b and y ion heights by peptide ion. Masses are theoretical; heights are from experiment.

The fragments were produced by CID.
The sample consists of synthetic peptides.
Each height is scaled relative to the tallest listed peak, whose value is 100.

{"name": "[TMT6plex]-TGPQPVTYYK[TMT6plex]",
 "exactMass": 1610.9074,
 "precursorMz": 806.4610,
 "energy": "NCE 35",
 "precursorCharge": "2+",
 "mz": [331.22, 376.28, 388.24, 485.29, 500.29, 539.34, 612.84, 613.35, 641.36, 702.40, 710.40, 809.47, 902.52, 910.52, 999.57, 1073.58, 1127.63, 1224.68, 1236.65, 1281.70],
 "i": [18, 35, 17, 7, 1, 33, 4, 60, 2, 28, 5, 4, 6, 16, 100, 15, 3, 25, 14, 29],
 "label": ["b(1)", "y(1)", "b(2)", "b(3)", "y(6)++", "y(2)", "y(8)++", "b(4)", "y(9)++", "y(3)", "b(5)", "b(6)", "y(5)", "b(7)", "y(6)", "b(8)", "y(7)", "y(8)", "b(9)", "y(9)"]}

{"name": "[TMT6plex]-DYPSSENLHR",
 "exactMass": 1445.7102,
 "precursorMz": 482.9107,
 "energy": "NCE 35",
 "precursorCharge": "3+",
 "mz": [156.59, 175.12, 213.13, 270.16, 312.18, 334.68, 345.20, 378.19, 421.71, 425.26, 470.24, 508.26, 539.30, 551.77, 605.31, 636.81, 668.35, 692.35, 755.38, 779.38, 842.41, 908.42, 1022.46, 1135.55],
 "i": [2, 18, 3, 12, 37, 6, 25, 20, 4, 29, 8, 100, 62, 16, 4, 38, 25, 40, 29, 15, 11, 10, 8, 6],
 "label": ["y(2)++", "y(1)", "y(3)++", "y(4)++", "y(2)", "y(5)++", "b(1)", "y(6)++", "y(7)++", "y(3)", "y(8)++", "b(2)", "y(4)", "y(9)++", "b(3)", "b(9)++", "y(5)", "b(4)", "y(6)", "b(5)", "y(7)", "b(6)", "b(7)", "b(8)"]}

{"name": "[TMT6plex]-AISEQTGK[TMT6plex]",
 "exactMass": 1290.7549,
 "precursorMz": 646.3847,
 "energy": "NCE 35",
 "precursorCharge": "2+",
 "mz": [301.21, 331.71, 376.28, 396.23, 414.29, 433.30, 496.28, 501.32, 534.34, 630.37, 662.40, 758.42, 791.45, 859.47, 878.48, 916.49, 991.56],
 "i": [61, 2, 29, 3, 50, 39, 2, 21, 41, 44, 30, 29, 27, 21, 100, 12, 55],
 "label": ["b(1)", "y(4)++", "y(1)", "y(5)++", "b(2)", "y(2)", "y(7)++", "b(3)", "y(3)", "b(4)", "y(4)", "b(5)", "y(5)", "b(6)", "y(6)", "b(7)", "y(7)"]}

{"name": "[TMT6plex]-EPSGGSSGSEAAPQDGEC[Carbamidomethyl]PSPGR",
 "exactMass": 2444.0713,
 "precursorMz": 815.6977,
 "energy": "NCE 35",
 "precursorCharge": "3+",
 "mz": [329.19, 337.16, 359.21, 416.23, 430.19, 456.27, 513.28, 543.30, 600.32, 635.78, 657.34, 671.30, 673.31, 735.82, 744.37, 779.33, 802.35, 831.40, 851.36, 859.37, 888.43, 974.40, 975.46, 1043.94, 1102.46, 1104.50, 1175.54, 1199.51, 1246.57, 1270.55, 1341.59, 1471.69, 1586.71, 1772.78],
 "i": [15, 1, 15, 4, 1, 1, 47, 21, 91, 30, 5, 11, 30, 8, 10, 10, 1, 3, 3, 8, 13, 9, 6, 1, 3, 11, 16, 93, 100, 11, 2, 2, 1, 2],
 "label": ["y(3)", "y(6)++", "b(1)", "y(4)", "y(8)++", "b(2)", "y(5)", "b(3)", "b(4)", "y(12)++", "b(5)", "y(13)++", "y(6)", "y(14)++", "b(6)", "y(15)++", "y(7)", "b(7)", "y(17)++", "y(8)", "b(8)", "y(9)", "b(9)", "y(22)++", "y(10)", "b(10)", "b(11)", "y(11)", "b(12)", "y(12)", "y(13)", "b(14)", "b(15)", "b(17)"]}

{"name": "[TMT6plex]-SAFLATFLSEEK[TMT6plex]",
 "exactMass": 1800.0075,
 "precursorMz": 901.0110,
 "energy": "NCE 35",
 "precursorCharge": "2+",
 "mz": [317.20, 376.28, 388.24, 505.32, 535.31, 633.86, 634.36, 648.39, 719.43, 721.39, 820.48, 834.48, 967.55, 981.55, 1080.63, 1082.59, 1153.63, 1167.66, 1266.71, 1296.70, 1413.78, 1425.75, 1484.82],
 "i": [22, 36, 35, 45, 92, 1, 25, 87, 85, 91, 51, 69, 29, 63, 52, 93, 100, 18, 48, 13, 27, 19, 16],
 "label": ["b(1)", "y(1)", "b(2)", "y(2)", "b(3)", "y(9)++", "y(3)", "b(4)", "b(5)", "y(4)", "b(6)", "y(5)", "b(7)", "y(6)", "b(8)", "y(7)", "y(8)", "b(9)", "y(9)", "b(10)", "y(10)", "b(11)", "y(11)"]}

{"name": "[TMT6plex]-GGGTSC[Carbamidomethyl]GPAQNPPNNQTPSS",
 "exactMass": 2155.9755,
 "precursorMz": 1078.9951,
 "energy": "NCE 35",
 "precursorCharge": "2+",
 "mz": [391.18, 502.28, 589.31, 749.34, 806.37, 844.38, 941.43, 974.46, 1055.48, 1102.51, 1183.53, 1216.56, 1313.61, 1351.62, 1408.65, 1524.71, 1568.68, 1638.75, 1766.81, 1867.86],
 "i": [2, 2, 2, 5, 4, 2, 91, 7, 18, 28, 3, 100, 3, 2, 3, 3, 1, 3, 5, 10],
 "label": ["y(4)", "b(4)", "b(5)", "b(6)", "b(7)", "y(8)", "y(9)", "b(9)", "y(10)", "b(10)", "y(11)", "b(11)", "b(12)", "y(13)", "y(14)", "b(14)", "y(15)", "b(15)", "b(16)", "b(17)"]}

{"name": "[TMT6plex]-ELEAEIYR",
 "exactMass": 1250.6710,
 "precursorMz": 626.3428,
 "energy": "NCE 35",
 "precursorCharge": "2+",
 "mz": [338.18, 359.21, 390.70, 447.24, 451.27, 472.30, 580.31, 601.34, 651.35, 672.38, 780.39, 801.42, 893.47, 914.50, 1077.57],
 "i": [6, 24, 1, 3, 58, 16, 7, 54, 51, 18, 18, 100, 45, 67, 39],
 "label": ["y(2)", "b(1)", "y(6)++", "y(7)++", "y(3)", "b(2)", "y(4)", "b(3)", "y(5)", "b(4)", "y(6)", "b(5)", "y(7)", "b(6)", "b(7)"]}

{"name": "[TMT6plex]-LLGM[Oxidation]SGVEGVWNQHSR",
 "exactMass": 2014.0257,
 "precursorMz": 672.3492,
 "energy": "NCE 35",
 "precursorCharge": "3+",
 "mz": [262.15, 343.25, 399.21, 414.20, 456.34, 463.73, 492.24, 513.36, 527.27, 556.77, 606.30, 634.81, 641.31, 660.40, 678.33, 747.43, 751.84, 780.35, 804.45, 827.39, 836.90, 877.45, 903.52, 920.96, 926.46, 983.48, 1032.56, 1089.58, 1112.52, 1188.65],
 "i": [18, 45, 18, 32, 23, 32, 41, 23, 23, 27, 27, 18, 64, 73, 5, 18, 9, 5, 50, 100, 23, 27, 36, 45, 14, 41, 18, 23, 36, 36],
 "label": ["y(2)", "b(1)", "y(3)", "y(6)++", "b(2)", "y(7)++", "y(8)++", "b(3)", "y(4)", "y(9)++", "y(10)++", "y(11)++", "y(5)", "b(4)", "y(12)++", "b(5)", "y(13)++", "y(14)++", "b(6)", "y(6)", "y(15)++", "b(14)++", "b(7)", "b(15)++", "y(7)", "y(8)", "b(8)", "b(9)", "y(9)", "b(10)"]}